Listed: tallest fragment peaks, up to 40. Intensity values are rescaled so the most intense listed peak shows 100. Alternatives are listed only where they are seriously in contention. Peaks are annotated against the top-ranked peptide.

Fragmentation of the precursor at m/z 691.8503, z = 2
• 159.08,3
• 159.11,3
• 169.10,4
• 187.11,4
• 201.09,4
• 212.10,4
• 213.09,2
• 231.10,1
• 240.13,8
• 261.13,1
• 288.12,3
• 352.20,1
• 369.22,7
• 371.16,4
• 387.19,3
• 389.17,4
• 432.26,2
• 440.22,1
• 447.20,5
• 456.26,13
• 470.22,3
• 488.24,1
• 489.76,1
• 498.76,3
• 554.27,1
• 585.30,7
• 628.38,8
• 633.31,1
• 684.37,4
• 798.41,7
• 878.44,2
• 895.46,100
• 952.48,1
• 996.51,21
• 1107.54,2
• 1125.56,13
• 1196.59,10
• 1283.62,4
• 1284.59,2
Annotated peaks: y3 369.22; y4 456.26; y6 684.37; y8 895.46; y9 996.51; y9²⁺ 498.76; y10 1125.56; y11 1196.59; y12 1283.62; b2 187.11; b4 387.19; b5 488.24; b6 585.30; b8 798.41; y3-NH3 352.20; y8-NH3 878.44; y9-H2O²⁺ 489.76; y10-H2O 1107.54; y10-H2O²⁺ 554.27; y12-H2O²⁺ 633.31; b2-H2O 169.10; b3-H2O 240.13; b5-H2O 470.22; a2 159.11; int. SA 159.08; int. AE 201.09; int. PN 212.10; int. ET-H2O 213.09; int. ET 231.10; int. SAE 288.12; int. SAET 389.17; int. PNVE 440.22
Likeliest peptide: VSAETPNVESPPR (0.99)
Modified residues: none
Calculated mass: 1381.6838 Da
Mass error: +1.7 ppm
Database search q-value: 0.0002
Measured neutral mass: 1381.686 Da
Order taken from the database: P11-R13

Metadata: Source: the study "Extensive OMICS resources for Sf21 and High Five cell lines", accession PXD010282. The study's record names Spodoptera frugiperda and Trichoplusia ni. Sample conditions: strain: High Five; material: cells; extract: tryptic peptides, high pH reversed-phase prefractionated; method: MaxQuant Andromeda peak list, HCD FTMS. The protease used was trypsin. The peak lists were processed by MaxQuant, which moves fragments of known charge to their 1+ m/z.